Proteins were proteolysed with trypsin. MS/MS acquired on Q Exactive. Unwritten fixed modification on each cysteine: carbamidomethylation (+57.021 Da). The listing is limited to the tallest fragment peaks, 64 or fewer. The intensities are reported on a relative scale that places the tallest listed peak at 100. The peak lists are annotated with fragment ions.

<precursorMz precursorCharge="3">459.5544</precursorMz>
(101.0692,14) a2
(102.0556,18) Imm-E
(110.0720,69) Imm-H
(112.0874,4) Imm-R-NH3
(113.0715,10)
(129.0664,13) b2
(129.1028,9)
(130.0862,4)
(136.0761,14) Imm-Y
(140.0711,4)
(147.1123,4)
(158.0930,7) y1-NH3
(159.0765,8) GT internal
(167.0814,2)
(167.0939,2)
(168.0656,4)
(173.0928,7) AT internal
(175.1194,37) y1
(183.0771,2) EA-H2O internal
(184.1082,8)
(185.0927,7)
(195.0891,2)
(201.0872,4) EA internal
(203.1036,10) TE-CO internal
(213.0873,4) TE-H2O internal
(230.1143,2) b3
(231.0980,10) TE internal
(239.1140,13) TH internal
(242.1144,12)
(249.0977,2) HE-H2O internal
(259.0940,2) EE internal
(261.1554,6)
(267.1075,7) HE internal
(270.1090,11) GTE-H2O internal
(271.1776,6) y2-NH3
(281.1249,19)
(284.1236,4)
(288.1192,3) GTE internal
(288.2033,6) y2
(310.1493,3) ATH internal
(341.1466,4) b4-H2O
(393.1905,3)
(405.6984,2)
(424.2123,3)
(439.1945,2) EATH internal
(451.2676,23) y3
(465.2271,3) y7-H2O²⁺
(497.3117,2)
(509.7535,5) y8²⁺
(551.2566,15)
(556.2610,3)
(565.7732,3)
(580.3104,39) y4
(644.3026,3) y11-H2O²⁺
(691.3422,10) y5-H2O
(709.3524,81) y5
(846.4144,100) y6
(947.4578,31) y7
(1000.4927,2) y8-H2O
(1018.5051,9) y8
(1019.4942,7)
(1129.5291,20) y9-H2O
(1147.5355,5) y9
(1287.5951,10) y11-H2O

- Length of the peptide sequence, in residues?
  Number of residues: 12.

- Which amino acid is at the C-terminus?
  Residue: arginine (R).

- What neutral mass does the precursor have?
  From (m/z − 1.00728) × 3 we get 1375.641 Da.

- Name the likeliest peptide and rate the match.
  AGTEATHEEYLR
P(correct): 99%
Alternative assignments: none in contention